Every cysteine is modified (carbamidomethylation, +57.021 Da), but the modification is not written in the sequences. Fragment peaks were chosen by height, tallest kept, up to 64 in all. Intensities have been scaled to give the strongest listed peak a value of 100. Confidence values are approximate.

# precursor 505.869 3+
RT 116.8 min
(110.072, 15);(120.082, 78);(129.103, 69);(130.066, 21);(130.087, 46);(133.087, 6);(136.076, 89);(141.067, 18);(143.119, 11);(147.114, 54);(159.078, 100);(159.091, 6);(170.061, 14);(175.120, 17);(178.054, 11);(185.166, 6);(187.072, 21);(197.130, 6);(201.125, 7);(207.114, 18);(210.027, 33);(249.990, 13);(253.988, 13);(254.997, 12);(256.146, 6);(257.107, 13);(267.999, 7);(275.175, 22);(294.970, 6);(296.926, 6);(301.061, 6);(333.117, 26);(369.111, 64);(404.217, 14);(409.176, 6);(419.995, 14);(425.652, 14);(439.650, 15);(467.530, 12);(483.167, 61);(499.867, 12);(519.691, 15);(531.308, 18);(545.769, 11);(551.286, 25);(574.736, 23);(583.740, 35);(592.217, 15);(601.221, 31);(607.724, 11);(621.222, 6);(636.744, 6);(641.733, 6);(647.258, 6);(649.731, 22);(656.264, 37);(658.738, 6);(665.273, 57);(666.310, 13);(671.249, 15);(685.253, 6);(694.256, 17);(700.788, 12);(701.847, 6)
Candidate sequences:
  DAYSFDLDFEGAK and a calcium ion in place of two protons (+37.947 Da), position not fixed by the fragments (90%)
Identified fragments:
(110.072, 15) n/a;(120.082, 78) imm(F);(129.103, 69) y1-H2O;(130.066, 21) n/a;(130.087, 46) y1-NH3;(133.087, 6) n/a;(136.076, 89) imm(Y);(141.067, 18) n/a;(143.119, 11) n/a;(147.114, 54) y1;(159.078, 100) a2;(159.091, 6) n/a;(170.061, 14) n/a;(175.120, 17) n/a;(178.054, 11) n/a;(185.166, 6) n/a;(187.072, 21) b2;(197.130, 6) n/a;(201.125, 7) y2-NH3;(207.114, 18) n/a;(210.027, 33) n/a;(249.990, 13) n/a;(253.988, 13) n/a;(254.997, 12) n/a;(256.146, 6) n/a;(257.107, 13) n/a;(267.999, 7) n/a;(275.175, 22) y3;(294.970, 6) n/a;(296.926, 6) n/a;(301.061, 6) n/a;(333.117, 26) n/a;(369.111, 64) n/a;(404.217, 14) y4;(409.176, 6) n/a;(419.995, 14) n/a;(425.652, 14) n/a;(439.650, 15) n/a;(467.530, 12) y12+++;(483.167, 61) n/a;(499.867, 12) p-H2O+++;(519.691, 15) n/a;(531.308, 18) n/a;(545.769, 11) n/a;(551.286, 25) y5;(574.736, 23) y10-H2O++;(583.740, 35) y10++;(592.217, 15) n/a;(601.221, 31) n/a;(607.724, 11) n/a;(621.222, 6) n/a;(636.744, 6) n/a;(641.733, 6) n/a;(647.258, 6) n/a;(649.731, 22) n/a;(656.264, 37) y11-H2O++;(658.738, 6) n/a;(665.273, 57) y11++;(666.310, 13) y6;(671.249, 15) n/a;(685.253, 6) n/a;(694.256, 17) n/a;(700.788, 12) y12++;(701.847, 6) n/a

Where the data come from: Peptides were produced with trypsin as the protease. The data come from Q Exactive.